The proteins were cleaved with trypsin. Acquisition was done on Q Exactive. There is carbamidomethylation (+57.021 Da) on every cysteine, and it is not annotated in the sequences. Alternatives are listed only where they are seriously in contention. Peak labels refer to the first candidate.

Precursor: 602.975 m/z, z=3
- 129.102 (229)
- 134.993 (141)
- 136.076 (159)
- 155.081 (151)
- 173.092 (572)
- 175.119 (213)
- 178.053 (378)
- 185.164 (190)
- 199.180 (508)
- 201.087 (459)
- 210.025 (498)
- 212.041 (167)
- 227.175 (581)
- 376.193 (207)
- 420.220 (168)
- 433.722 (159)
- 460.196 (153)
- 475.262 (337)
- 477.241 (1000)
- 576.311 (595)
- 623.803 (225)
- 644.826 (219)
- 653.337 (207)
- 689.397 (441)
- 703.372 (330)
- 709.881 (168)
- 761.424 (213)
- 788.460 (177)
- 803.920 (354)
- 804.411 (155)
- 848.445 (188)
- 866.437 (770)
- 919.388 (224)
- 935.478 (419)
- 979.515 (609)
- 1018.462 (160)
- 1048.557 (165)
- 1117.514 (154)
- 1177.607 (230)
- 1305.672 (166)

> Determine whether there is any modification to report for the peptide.
No modifications to list.

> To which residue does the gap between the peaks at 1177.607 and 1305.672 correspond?
Delta = 128.065; match: glutamine (Q) (residue mass 128.059).

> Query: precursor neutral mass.
Neutral mass: 1805.903 Da; formula: (m/z − 1.00728) × 3.

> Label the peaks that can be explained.
  761.424 y6+
  848.445 y7+
  935.478 y8+
  1048.557 y9+
  1177.607 y10+
  1305.672 y11+
  653.337 y11++
  709.881 y12++
  803.920 y14++
  201.087 b2+
  129.102 y1-H2O+
  644.826 y11-NH3++
  173.092 a2+

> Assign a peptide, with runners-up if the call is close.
{"AESTIQELSSESERLK": "99%"}
Likely co-fragmented peptide: MDKNSIDDVVLVGGSTR/3 at m/z 602.64, with y1+ 175.119, y4+ 420.220, y5+ 477.241, y6+ 576.311, y7+ 689.397, y8+ 788.460, b8+ 919.388, b10+ 1117.514